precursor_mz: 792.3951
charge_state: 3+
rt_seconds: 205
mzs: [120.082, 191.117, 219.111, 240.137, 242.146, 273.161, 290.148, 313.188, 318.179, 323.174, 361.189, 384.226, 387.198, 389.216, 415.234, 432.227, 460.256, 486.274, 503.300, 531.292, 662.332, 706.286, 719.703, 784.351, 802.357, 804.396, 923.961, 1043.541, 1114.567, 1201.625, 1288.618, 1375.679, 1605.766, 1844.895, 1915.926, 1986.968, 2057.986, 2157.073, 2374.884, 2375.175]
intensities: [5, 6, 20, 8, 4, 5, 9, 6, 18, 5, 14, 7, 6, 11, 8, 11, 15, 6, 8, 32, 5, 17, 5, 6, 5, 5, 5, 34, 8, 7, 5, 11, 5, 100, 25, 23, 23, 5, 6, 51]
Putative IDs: {"FAVAAAPAATESSSAPAAAAKEEEK": "secure"}
Modifications: none
Molecular formula: C102H163N27O38
Theoretical neutral mass: 2374.1652 Da
Precursor mass error: -0.7 ppm
Matched intensity: 77%
Cleavages seen: 13 of 24
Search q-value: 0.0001
Residues the ladder does not order: F1-A2, P7-A9, T10-E11, P16-A18, K21-K25
Peak labels: y5 662.332, y7 804.396, y10 1043.541, y11 1114.567, y12 1201.625, y13 1288.618, y14 1375.679, y16 1605.766, y19 1844.895, y20 1915.926, y21 1986.968, y22 2057.986, y23 2157.073, b2 219.111, b3 318.179, b4 389.216, b5 460.256, b6 531.292, a2 191.117, a6 503.300, precursor 2375.175, internal AVAA 313.188, Imm-F 120.082

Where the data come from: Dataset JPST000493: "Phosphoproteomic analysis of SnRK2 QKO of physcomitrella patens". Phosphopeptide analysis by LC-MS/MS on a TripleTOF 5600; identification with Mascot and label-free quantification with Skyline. Sample details: organism: Physcomitrella patens. Enzyme: trypsin. For these measurements the instrument was TripleTOF 5600.